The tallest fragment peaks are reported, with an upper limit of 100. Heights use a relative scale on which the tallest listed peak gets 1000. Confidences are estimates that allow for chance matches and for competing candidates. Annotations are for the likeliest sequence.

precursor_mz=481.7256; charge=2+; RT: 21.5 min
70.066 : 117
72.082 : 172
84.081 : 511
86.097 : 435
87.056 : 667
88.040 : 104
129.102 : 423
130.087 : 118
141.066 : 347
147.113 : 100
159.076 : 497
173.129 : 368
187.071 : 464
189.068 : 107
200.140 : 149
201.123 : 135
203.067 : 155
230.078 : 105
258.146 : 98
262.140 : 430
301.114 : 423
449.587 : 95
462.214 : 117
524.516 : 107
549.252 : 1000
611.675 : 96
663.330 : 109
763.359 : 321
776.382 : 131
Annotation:
147.113  y1
262.140  y2
462.214  y4
549.252  y5
776.382  y7
187.071  b2
301.114  b3
129.102  y1-H2O
130.087  y1-NH3
159.076  a2
173.129  internal IS-CO
201.123  internal IS
230.078  internal DN
84.081  imm. K-NH3
86.097  imm. L/I
87.056  imm. N
88.040  imm. D
Candidate peptides:
1. ADNISAEDK [0.50]
2. ADNLSAEDK [0.50]

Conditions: Sample conditions: organism: Thalassiosira pseudonana; strain: CCMP1335; material: whole cells; treatment: zinc added (no cobalt); time: log phase; medium: EDTA-buffered trace metal seawater medium. Peptides were produced with trypsin as the protease. Instrument = Q Exactive.